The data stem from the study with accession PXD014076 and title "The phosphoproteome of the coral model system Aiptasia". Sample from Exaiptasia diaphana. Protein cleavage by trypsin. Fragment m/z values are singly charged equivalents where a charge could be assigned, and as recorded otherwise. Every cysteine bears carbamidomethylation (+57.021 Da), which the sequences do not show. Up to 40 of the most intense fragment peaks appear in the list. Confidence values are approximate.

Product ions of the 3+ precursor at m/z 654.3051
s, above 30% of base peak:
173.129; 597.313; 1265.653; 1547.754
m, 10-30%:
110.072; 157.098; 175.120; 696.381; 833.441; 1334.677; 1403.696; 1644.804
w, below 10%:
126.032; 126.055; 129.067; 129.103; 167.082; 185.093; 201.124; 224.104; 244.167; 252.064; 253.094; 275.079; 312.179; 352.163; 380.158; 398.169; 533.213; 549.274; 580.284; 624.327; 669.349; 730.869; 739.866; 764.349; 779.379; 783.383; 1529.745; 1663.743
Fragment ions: 175.120 = y1, 312.179 = y2, 597.313 = y5, 696.381 = y6, 833.441 = y7, 1265.653 = y11, 1663.743 = y15, 201.124 = b2, 580.284 = y5-NH3, 624.327 = y11-H2O²⁺, 1334.677 = y12-H3PO4, 739.866 = y14-H3PO4²⁺, 783.383 = y15-H3PO4²⁺, 173.129 = a2, 157.098 = int(PS-CO), 167.082 = int(PS-H2O), 185.093 = int(PS), 669.349 = int(PPTHHV), 110.072 = imm H
Peptide matches:
#1 SLPSGSS(ph)PPTHHVPTSHR, favoured
#2 SLPSGSSPPT(ph)HHVPTSHR, outside chance
#3 SLPSGS(ph)SPPTHHVPTSHR, outside chance
Protein: Coiled-coil domain-containing protein 6 (A0A913XAT8)
Protein positions: 362-379
Organism: Exaiptasia diaphana
Neutral mass: 1959.893 Da